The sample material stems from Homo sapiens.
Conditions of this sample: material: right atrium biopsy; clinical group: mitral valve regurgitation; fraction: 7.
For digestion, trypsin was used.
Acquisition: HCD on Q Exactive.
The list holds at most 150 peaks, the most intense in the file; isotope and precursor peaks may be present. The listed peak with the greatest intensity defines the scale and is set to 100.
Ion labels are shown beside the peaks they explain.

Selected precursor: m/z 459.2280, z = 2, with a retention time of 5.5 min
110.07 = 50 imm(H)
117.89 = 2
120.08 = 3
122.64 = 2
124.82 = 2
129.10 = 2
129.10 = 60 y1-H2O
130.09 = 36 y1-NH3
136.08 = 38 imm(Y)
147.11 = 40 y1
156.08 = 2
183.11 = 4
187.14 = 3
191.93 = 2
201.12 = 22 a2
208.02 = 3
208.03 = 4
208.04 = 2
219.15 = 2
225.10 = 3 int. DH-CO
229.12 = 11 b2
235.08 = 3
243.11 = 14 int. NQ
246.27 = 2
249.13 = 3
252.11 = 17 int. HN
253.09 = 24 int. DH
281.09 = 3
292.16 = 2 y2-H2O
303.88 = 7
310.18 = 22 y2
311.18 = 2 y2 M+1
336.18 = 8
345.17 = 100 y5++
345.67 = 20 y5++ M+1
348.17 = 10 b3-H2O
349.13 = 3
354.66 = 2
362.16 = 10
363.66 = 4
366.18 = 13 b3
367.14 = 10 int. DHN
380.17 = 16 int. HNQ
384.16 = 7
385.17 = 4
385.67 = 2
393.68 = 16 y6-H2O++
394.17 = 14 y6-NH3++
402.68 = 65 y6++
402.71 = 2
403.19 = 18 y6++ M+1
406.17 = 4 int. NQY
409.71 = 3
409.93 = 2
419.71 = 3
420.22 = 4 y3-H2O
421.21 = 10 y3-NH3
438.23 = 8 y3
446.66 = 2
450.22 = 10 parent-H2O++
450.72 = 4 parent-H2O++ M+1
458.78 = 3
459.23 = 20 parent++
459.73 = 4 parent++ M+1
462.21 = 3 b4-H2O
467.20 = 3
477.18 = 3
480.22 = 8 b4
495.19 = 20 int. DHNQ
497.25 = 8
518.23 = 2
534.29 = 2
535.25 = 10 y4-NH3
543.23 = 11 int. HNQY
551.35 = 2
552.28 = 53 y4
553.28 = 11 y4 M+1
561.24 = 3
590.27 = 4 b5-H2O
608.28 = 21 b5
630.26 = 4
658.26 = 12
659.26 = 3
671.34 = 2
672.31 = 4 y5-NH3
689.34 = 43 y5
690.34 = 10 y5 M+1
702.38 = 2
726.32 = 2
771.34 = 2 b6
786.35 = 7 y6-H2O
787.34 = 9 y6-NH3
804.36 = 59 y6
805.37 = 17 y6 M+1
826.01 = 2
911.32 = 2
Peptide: IDHNQYK - 99%
Mods: none; Monoisotopic mass: 916.4403 Da; Precursor error: +1.3 ppm; Intensity explained: 86%; Bond coverage: 6 of 6; Observed mass: 916.441 Da; Cleavage: one end was not made by the enzyme; Order taken from the database: none